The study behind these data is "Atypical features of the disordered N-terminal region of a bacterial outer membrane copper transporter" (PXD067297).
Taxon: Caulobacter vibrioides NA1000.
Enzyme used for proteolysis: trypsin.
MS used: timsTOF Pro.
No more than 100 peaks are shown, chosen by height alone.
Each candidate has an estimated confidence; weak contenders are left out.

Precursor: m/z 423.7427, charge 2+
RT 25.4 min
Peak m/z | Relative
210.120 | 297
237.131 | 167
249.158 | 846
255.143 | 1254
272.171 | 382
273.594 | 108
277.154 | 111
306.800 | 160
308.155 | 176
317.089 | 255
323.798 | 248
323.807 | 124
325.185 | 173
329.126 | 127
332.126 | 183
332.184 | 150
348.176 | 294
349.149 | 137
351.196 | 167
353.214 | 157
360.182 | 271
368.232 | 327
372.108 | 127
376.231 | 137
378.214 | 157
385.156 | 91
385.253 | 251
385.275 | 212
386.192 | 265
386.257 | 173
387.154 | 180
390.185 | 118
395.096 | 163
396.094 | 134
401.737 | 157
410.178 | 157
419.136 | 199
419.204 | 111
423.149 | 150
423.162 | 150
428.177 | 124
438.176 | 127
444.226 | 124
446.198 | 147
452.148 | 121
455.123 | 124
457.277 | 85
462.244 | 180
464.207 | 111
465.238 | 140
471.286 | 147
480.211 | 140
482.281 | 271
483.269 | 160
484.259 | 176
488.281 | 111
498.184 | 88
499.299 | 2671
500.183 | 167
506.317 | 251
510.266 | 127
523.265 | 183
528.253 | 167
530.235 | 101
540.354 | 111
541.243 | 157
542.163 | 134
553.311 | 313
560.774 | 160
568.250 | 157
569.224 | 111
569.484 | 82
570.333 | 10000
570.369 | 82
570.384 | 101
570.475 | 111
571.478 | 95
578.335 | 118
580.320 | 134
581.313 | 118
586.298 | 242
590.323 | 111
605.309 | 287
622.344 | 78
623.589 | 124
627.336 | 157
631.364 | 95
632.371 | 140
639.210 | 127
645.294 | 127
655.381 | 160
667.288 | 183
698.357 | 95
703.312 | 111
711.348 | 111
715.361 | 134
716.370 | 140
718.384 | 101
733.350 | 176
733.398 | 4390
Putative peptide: LYANLPR, probability 99%
Modified residues: none; Theoretical neutral mass: 845.4759 Da; Error: -6.0 ppm; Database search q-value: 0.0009; Protein match: DUF2336 domain-containing protein (CCNA_02720, A0A0H3CBC6); Protein's organism: Caulobacter vibrioides; Neutral mass: 845.471 Da
Interpreted peaks:
| m/z | ion |
|---|---|
| 570.333 | y5 |
| 733.398 | y6 |
| 499.299 | y4 |
| 255.143 | y2-NH3 |
| 249.158 | a2 |
| 272.171 | y2 |
| 368.232 | y3-NH3 |
| 553.311 | y5-NH3 |
| 385.253 | y3 |
| 325.185 | internal NLP |
| 716.370 | y6-NH3 |
| 349.149 | internal YAN |
| 444.226 | b4-H2O |
| 277.154 | b2 |